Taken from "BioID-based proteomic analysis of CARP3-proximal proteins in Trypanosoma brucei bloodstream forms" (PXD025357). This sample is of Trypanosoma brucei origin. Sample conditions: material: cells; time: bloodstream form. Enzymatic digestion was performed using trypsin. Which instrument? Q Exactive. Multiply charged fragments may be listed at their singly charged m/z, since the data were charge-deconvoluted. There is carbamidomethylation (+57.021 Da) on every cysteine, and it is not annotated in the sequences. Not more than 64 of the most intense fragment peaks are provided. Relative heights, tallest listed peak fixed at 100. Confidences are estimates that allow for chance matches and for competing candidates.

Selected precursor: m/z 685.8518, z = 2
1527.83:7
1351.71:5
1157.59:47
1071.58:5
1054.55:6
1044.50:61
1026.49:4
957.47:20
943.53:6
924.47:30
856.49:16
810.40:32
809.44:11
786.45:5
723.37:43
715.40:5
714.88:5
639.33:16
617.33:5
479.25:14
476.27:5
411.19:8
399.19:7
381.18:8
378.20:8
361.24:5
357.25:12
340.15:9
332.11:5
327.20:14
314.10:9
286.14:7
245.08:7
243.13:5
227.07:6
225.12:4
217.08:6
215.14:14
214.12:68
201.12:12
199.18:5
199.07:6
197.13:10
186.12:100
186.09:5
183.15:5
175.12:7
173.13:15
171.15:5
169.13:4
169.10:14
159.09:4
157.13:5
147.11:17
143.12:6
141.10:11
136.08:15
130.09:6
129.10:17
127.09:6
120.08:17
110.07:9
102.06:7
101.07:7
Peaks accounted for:
y1: 147.11
y4: 378.20
y5: 479.25
y7: 723.37
y8: 810.40
y9: 957.47
y10: 1044.50
y11: 1157.59
b2: 214.12
b3: 327.20
y1-H2O: 129.10
y1-NH3: 130.09
y10-H2O: 1026.49
a2: 186.12
int(IS-CO): 173.13
int(IS): 201.12
imm. F: 120.08
Best match: NVISFSPFTGSSK 0.99
Modifications: none | Molecular formula: C62H95N15O20 | Cleavages seen: 8 of 12 | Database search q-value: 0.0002 | Protein match: adenylate cyclase (Tb04.3I12.1080, Q583C9) | Organism: Trypanosoma brucei | Observed mass: 1369.689 Da